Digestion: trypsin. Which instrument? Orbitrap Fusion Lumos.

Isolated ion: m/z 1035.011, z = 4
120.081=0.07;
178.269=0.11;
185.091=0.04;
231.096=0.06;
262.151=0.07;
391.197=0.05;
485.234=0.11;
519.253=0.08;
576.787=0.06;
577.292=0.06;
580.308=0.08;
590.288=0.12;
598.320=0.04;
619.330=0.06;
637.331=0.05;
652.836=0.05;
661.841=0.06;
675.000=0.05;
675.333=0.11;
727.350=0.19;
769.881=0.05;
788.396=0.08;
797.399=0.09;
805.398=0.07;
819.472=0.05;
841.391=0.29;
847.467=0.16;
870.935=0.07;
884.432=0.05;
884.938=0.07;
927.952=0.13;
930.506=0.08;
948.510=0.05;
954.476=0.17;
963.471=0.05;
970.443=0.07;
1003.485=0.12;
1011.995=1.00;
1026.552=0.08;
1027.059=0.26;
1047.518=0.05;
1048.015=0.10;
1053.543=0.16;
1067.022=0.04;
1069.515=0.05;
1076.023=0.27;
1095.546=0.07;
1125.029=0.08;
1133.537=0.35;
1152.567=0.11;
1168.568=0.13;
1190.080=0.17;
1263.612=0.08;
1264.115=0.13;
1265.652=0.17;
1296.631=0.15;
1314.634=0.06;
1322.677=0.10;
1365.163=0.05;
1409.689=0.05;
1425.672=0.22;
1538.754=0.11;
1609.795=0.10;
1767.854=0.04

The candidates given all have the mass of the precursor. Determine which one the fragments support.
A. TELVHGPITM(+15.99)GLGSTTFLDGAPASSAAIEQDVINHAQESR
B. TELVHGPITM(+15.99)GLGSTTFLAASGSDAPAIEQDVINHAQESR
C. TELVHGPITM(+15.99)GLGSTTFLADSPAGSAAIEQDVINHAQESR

A fits best.

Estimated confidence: 0.99
Fragment matches: 120.081 [Imm-F], 231.096 [b2], 262.151 [y2], 391.197 [y3], 485.234 [internal-PASSAA], 519.253 [y4], 576.787 [b11^2], 577.292 [b11^2 13C], 580.308 [b5], 590.288 [y5], 637.331 [b6], 652.836 [b13-H2O^2], 661.841 [b13^2], 675.000 [y19^3], 675.333 [y19^3 13C], 727.350 [y6], 769.881 [y13^2], 797.399 [b16-H2O^2], 805.398 [y14^2], 819.472 [a8], 841.391 [y7], 847.467 [b8], 870.935 [b17-H2O^2], 884.432 [y16^2], 884.938 [y16^2 13C], 927.952 [y17^2], 930.506 [b9-H2O], 948.510 [b9], 954.476 [y8], 963.471 [y18^2], 1003.485 [y19-NH3^2], 1011.995 [y19^2], 1047.518 [y20^2], 1048.015 [y20^2 13C], 1053.543 [y9], 1067.022 [y21-H2O^2], 1076.023 [y21^2], 1095.546 [b10], 1125.029 [y22-NH3^2], 1133.537 [y22^2], 1152.567 [b11], 1168.568 [y10], 1190.080 [y23^2], 1263.612 [y24^2], 1264.115 [y24^2 13C], 1265.652 [b12], 1296.631 [y11], 1322.677 [b13], 1425.672 [y12], 1538.754 [y13], 1609.795 [y14], 1767.854 [y16]